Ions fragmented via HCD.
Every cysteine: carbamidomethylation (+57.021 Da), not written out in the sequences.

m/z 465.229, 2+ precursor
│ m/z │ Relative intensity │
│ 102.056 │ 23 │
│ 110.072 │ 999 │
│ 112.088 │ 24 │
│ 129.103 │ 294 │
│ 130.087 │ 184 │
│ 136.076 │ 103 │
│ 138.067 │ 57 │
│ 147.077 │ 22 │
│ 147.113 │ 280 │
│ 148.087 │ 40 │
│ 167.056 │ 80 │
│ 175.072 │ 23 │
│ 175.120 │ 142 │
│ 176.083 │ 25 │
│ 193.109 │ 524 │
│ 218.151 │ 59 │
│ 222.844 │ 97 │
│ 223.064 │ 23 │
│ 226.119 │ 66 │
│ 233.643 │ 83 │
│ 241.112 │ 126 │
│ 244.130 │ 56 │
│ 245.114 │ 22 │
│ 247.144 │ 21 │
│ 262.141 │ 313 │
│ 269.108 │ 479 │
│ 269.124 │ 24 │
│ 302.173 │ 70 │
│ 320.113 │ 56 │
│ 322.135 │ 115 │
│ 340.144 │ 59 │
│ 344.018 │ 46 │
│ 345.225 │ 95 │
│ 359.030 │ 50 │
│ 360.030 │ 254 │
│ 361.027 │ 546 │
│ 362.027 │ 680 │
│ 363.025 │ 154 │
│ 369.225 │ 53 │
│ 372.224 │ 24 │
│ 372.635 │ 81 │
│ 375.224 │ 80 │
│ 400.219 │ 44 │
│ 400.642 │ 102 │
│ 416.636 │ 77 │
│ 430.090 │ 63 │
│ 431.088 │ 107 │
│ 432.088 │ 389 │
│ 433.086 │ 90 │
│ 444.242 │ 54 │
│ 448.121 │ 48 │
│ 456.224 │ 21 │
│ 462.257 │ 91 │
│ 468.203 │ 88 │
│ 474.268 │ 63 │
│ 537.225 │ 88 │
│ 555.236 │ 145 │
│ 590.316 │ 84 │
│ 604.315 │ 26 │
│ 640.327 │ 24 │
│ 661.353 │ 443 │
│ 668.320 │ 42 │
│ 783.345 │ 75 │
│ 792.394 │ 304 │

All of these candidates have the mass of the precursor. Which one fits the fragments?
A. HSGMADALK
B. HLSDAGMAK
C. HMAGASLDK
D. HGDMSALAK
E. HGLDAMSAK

HMAGASLDK (C). Matched b and y fragment ions: 3 for A, 4 for B, 13 for C, 4 for D and 4 for E.

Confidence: very high
Peak assignments:
110.07 H immonium
129.10 y1-H2O
130.09 y1-NH3
147.11 y1
241.11 a2
244.13 y2-H2O
245.11 y2-NH3
262.14 y2
269.11 b2
322.14 b3-H2O
340.14 b3
375.22 y3
444.24 y4-H2O
456.22 p-H2O++
462.26 y4
468.20 b5
537.23 b6-H2O
555.24 b6
590.32 y6
640.33 a7
661.35 y7
668.32 b7
783.35 b8
792.39 y8